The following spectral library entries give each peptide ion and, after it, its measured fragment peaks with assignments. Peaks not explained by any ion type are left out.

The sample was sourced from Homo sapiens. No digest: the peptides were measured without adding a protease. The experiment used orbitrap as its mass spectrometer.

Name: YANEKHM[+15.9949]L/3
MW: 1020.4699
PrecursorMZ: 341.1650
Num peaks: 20
84.045 6 E-H2O immonium
84.082 33 K-NH3 immonium
86.097 41 L/I immonium
87.056 2 N immonium
102.056 5 E immonium
104.053 2 M immonium
110.072 18 H immonium
132.102 6 y1
136.076 100 Y immonium
207.112 6 a2
215.140 4 y2-CH4SO
279.139 3 y2
352.198 2 y3-CH4SO
397.713 5 y7-CH4SO²⁺
416.197 4 y3
429.712 3 y7²⁺
480.296 1 y4-CH4SO
544.293 3 y4
673.335 5 y5
1021.482 3 precursor
Est. probability: 99%

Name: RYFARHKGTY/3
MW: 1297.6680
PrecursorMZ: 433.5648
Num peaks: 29
110.069 21 H immonium
112.087 3 R-NH3 immonium
120.081 5 F immonium
131.082 4 int. GT-CO
136.076 100 Y immonium
159.076 7 int. GT
182.082 58 y1
265.118 3 y2-H2O
266.161 6 int. HK
283.129 9 y2
320.173 2 b2
322.140 3 y3-H2O
347.694 6 b5²⁺
416.222 2 b6²⁺
467.244 4 b3
508.781 3 b8²⁺
538.279 7 b4
677.349 4 b5-NH3
694.380 7 b5
814.411 3 b6-NH3
832.437 2 y7
942.510 4 b7-NH3
959.534 19 b7
979.506 2 y8
998.541 10 b8-H2O
1089.602 4 a9
1099.592 16 b9-H2O
1117.598 9 b9
1298.679 67 precursor
Est. probability: 99%